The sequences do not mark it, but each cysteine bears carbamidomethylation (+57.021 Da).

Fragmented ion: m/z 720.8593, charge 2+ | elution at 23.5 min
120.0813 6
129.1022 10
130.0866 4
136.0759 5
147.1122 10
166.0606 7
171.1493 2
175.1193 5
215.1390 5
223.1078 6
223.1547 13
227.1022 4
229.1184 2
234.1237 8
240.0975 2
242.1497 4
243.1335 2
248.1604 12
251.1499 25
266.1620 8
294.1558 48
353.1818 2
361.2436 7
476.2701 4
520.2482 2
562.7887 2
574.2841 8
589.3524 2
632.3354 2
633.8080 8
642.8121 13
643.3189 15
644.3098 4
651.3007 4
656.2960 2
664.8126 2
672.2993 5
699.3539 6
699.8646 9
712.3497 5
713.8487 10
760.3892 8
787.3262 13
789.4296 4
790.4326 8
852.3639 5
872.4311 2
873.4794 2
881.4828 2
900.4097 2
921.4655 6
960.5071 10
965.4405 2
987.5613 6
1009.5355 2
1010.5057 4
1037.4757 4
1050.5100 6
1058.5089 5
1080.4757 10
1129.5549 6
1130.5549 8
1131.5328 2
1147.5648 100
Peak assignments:
y1 +K: 147.11
y2 +T: 248.16
y3 +L: 361.24
y4 +D: 476.27
y5 +L: 589.35
y7 +SN: 790.43
y8 +M: 921.47
y9 +E: 1050.51
y10 +P: 1147.56
y10^2+: 574.28
y11^2+ +H: 642.81
b2 +[Carbamyl]-LH: 294.16
b4 +PE: 520.25
b7 +MSN: 852.36
b8 +L: 965.44
b9 +D: 1080.48
y1-17: 130.09
y10-18: 1129.55
y11-18^2+: 633.81
a1: 129.10
a2: 266.16
prec-17^2+: 712.35
internal LT: 215.14
internal PE: 227.10
internal LD: 229.12
internal PEMSNL: 672.30
y11^2+ M+1: 643.32
y10-18 M+1: 1130.55
Call: [Carbamyl]-LHPEMSNLDLTK
Match confidence: 99%
Theoretical neutral mass: 1439.7079 Da
Precursor error: -2.6 ppm
Cleavages seen: 10 of 11
Protein: Nucleolar transcription factor 1 (UBTF, P17480)
Order not fixed by the main ion series: S6-N7

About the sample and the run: Sample species: Homo sapiens. Sample conditions: run type: fraction series; strain: HEK293; material: cells; fraction: 06. The proteins were cleaved with trypsin. Fragmentation mode: HCD.